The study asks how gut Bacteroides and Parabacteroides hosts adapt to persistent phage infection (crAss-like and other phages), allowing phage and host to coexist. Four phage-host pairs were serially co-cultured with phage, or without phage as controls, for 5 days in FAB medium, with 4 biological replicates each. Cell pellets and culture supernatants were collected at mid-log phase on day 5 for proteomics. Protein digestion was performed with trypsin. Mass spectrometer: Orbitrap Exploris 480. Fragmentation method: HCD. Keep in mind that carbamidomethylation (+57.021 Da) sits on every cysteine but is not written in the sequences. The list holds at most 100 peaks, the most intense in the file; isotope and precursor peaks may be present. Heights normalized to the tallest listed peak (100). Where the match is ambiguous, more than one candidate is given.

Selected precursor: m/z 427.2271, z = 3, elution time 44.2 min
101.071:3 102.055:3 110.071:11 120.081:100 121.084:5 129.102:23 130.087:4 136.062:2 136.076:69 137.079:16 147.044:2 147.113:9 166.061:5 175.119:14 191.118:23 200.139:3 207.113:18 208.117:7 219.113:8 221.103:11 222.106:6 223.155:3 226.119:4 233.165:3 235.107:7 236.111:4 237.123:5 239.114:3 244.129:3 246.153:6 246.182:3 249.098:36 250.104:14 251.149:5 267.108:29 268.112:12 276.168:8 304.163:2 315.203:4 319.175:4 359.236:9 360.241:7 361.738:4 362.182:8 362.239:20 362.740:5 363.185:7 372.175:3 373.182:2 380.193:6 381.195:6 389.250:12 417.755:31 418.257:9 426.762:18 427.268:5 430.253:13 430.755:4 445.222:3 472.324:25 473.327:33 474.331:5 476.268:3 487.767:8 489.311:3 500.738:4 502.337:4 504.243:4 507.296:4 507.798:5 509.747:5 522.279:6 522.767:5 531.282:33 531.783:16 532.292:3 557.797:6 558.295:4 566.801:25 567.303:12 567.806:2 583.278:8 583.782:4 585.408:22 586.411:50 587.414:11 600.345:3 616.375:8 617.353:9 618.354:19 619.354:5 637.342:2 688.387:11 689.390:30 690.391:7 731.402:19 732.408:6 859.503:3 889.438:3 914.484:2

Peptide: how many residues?
Peptide length = 11 residues.

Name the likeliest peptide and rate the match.
FASDKDNLITR (prob. 0.99)

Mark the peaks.
- y1, 175.12
- y2, 276.17
- y3, 389.25
- y4, 502.34
- y5, 616.38
- y6, 731.40
- y7, 859.50
- y7++, 430.25
- y8++, 487.77
- y9++, 531.28
- y10++, 566.80
- b2, 219.11
- y9-H2O++, 522.28
- y9-NH3++, 522.77
- y10-H2O++, 557.80
- a2, 191.12
- immonium F, 120.08
- immonium F isotope, 121.08
- y7++ isotope, 430.76
- y9++ isotope, 531.78
- y10-H2O++ isotope, 558.30
- y10++ isotope, 567.30
- y10++ 2nd isotope, 567.81
- y6 isotope, 732.41

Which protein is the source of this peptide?
Agmatine deiminase (aguA, A0A6N2XNV2, Bacteroides intestinalis), residues 120 to 130 (not unique: other genes encoding it, 5).

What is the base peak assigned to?
Identity of m/z 120.081: immonium F - the immonium ion of phenylalanine.

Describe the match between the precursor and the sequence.
Expected m/z 427.2262; deviation +2.1 ppm.

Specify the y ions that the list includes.
y1, y2, y3, y4, y5, y6, y7, y8, y9 and y10.